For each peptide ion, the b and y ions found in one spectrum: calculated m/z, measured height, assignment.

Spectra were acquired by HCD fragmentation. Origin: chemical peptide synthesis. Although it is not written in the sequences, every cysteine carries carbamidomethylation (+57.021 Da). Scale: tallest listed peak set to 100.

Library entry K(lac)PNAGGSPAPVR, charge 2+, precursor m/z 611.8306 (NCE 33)
740.405 100 "y(8)"; 925.485 87 "y(10)"; 1022.538 76 "y(11)"; 811.442 65 "y(9)"
511.773 60 "y(11)²⁺"; 539.330 48 "y(5)"; 298.176 30 "b(2)"; 412.219 27 "b(3)"
683.383 23 "y(7)"; 483.256 17 "b(4)"; 175.119 15 "y(1)"; 371.240 13 "y(3)"
626.362 12 "y(6)"; 540.278 4 "b(5)"; 442.277 4 "y(4)"; 852.421 3 "b(9)"
684.331 3 "b(7)"; 597.299 2 "b(6)"; 463.246 2 "y(10)²⁺"; 1048.542 1 "b(11)"
949.474 1 "b(10)"; 274.187 1 "y(2)"

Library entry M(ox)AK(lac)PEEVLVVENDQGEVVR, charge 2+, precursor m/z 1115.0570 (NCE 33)
419.196 100 "b(3)"; 1810.918 50 "y(16)"; 1144.559 48 "y(10)"; 1356.712 36 "y(12)"
1243.628 33 "y(11)"; 1045.491 30 "y(9)"; 687.378 24 "y(6)"; 1455.780 18 "y(13)"
916.448 15 "y(8)"; 175.119 13 "y(1)"; 873.402 6 "b(7)"; 373.256 6 "y(3)"
1584.823 5 "y(14)"; 986.486 4 "b(8)"; 1713.865 4 "y(15)"; 274.187 4 "y(2)"

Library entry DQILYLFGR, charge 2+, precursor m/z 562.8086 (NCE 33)
244.093 100 "b(2)"; 768.440 81 "y(6)"; 655.356 67 "y(5)"; 881.524 52 "y(7)"
492.293 23 "y(4)"; 357.177 21 "b(3)"; 175.119 13 "y(1)"; 379.209 12 "y(3)"
232.140 6 "y(2)"; 470.261 2 "b(4)"; 893.477 2 "b(7)"; 633.324 1 "b(5)"

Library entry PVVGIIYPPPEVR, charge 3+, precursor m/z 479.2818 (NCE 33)
694.388 100 "y(6)"; 597.336 97 "y(5)"; 466.302 60 "b(5)"; 500.283 56 "y(4)"
353.218 48 "b(4)"; 299.171 41 "y(5)²⁺"; 579.386 39 "b(6)"; 347.698 35 "y(6)²⁺"
274.187 31 "y(2)"; 175.119 26 "y(1)"; 197.128 23 "b(2)"; 296.197 16 "b(3)"
250.645 13 "y(4)²⁺"; 857.452 9 "y(7)"

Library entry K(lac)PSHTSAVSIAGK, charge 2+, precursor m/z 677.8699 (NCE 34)
204.134 100 "y(2)"; 275.171 84 "y(3)"; 147.113 64 "y(1)"; 967.484 45 "b(9)"
577.812 41 "y(12)²⁺"; 833.473 35 "y(9)"; 475.287 32 "y(5)"; 1057.564 26 "y(11)"
1151.605 26 "b(11)"; 298.176 25 "b(2)"; 880.452 25 "b(8)"; 385.208 23 "b(3)"
1154.616 23 "y(12)"; 970.532 22 "y(10)"; 323.200 20 "y(7)²⁺"; 522.267 19 "b(4)"
781.384 19 "b(7)"; 529.285 19 "y(11)²⁺"; 1208.627 16 "b(12)"; 485.769 16 "y(10)²⁺"
574.356 14 "y(6)"

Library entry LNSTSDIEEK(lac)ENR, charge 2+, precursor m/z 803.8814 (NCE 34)
175.119 100 "y(1)"; 876.406 27 "y(6)"; 1191.549 26 "y(9)"; 989.490 18 "y(7)"
1104.517 17 "y(8)"; 228.134 15 "b(2)"; 747.363 12 "y(5)"; 618.321 11 "y(4)"
1292.596 11 "y(10)"; 690.318 10 "y(11)²⁺"; 289.162 9 "y(2)"; 1379.629 9 "y(11)"
418.204 6 "y(3)"; 315.166 4 "b(3)"; 416.214 2 "b(4)"; 1432.644 2 "b(12)"